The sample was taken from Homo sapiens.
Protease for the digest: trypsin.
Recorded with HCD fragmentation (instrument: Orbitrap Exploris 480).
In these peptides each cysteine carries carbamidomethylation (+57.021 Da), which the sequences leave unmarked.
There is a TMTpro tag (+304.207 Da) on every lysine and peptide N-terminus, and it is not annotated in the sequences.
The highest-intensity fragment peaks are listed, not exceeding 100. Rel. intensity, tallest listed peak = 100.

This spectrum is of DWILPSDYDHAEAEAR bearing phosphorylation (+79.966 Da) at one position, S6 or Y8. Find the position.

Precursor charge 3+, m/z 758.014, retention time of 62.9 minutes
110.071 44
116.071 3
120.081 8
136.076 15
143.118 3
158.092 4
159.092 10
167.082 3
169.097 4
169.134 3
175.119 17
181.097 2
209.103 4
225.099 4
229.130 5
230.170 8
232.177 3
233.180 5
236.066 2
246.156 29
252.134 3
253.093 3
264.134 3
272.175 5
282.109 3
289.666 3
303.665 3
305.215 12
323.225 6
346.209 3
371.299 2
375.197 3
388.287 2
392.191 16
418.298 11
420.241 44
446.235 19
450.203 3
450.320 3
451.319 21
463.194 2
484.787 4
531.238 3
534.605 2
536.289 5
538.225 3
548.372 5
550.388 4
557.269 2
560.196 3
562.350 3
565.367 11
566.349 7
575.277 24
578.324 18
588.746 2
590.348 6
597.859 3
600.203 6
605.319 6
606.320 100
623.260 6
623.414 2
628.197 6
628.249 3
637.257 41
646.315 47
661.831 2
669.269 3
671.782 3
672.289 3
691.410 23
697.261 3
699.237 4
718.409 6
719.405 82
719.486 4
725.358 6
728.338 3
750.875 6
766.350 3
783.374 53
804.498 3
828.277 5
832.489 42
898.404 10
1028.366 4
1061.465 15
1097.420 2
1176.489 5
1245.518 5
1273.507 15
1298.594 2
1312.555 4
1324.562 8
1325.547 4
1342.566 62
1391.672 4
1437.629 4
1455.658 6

DWILPS(ph)DYDHAEAEAR, with S6 as the site. With the modification on S6 there is a fit to y9²⁺ at 531.238, y9 at 1061.465 and y10 at 1176.489; with it on Y8 there is not.

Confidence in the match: confident
Fragment annotation: {"y1": 175.119, "y2": 246.156, "y3": 375.197, "y4": 446.235, "y5": 575.277, "y6": 646.315, "y7": 783.374, "y7²⁺": 392.191, "y8": 898.404, "y9": 1061.465, "y9²⁺": 531.238, "y10": 1176.489, "y10²⁺": 588.746, "b1": 420.241, "b2": 606.320, "b3": 719.405, "b4": 832.489, "y1-NH3": 158.092, "y2-NH3": 229.130, "y5-H2O": 557.269, "y7-NH3": 766.350, "y11-H3PO4": 1245.518, "y11-H3PO4²⁺": 623.260, "y12-H3PO4": 1342.566, "y12-H3PO4²⁺": 671.782, "y13-H3PO4": 1455.658, "b9-H3PO4": 1391.672, "a2": 578.324, "a3": 691.410, "a4": 804.498, "prec-H3PO4³⁺": 725.358, "internal-HA": 209.103, "internal-DH-CO": 225.099, "internal-DH": 253.093, "imm. H": 110.071, "imm. Y": 136.076, "imm. W": 159.092, "intact tag": 305.215, "y12-H3PO4²⁺+i": 672.289}